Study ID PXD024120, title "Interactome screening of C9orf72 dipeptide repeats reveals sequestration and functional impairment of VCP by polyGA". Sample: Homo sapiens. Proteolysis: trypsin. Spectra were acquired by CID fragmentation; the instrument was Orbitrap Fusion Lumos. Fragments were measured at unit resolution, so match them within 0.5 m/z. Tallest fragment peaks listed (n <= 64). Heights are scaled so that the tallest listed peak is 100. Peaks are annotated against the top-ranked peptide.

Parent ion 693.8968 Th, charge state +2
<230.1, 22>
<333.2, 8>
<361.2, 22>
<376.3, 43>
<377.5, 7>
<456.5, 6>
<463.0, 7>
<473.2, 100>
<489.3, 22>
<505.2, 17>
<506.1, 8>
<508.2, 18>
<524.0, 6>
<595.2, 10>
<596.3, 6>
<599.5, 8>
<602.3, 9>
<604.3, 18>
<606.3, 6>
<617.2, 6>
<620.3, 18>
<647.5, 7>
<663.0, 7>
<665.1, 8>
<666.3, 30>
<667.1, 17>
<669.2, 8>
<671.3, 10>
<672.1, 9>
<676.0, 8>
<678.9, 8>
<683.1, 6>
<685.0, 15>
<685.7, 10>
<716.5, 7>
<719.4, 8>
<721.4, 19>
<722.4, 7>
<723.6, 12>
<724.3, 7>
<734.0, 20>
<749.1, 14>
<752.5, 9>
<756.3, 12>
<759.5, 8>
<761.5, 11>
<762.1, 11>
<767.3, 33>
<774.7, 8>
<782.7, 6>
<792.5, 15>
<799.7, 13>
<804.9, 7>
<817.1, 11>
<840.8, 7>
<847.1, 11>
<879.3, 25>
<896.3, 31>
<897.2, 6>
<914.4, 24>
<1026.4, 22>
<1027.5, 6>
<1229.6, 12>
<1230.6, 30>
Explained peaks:
333.2: a1
361.2: b1
376.3: y1
473.2: y2
508.2: b2
595.2: b3
602.3: y3-H2O
620.3: y3
666.3: b4
667.1: b4 M+1
685.0: parent-H2O 2+
721.4: y4
722.4: y4 M+1
767.3: b5
792.5: y5
879.3: y6
896.3: b6-H2O
897.2: b6-H2O M+1
914.4: b6
1026.4: y7
1027.5: y7 M+1
Suggested sequence: (+229.16)-MFSATFPK(+229.16)
Conf.: almost certain
Not ruled out: none in contention
Modifications: a TMT 6/10/11-plex tag on the N-terminus and a TMT 6/10/11-plex tag on K8
Molecular formula: C60[13C]8H105N11[15N]2O15S
Error: +0.5 ppm
Matched intensity: 52%
Bond coverage: 7 of 7
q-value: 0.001
Precursor neutral mass: 1385.779 Da
Cleavage: one end was not made by the enzyme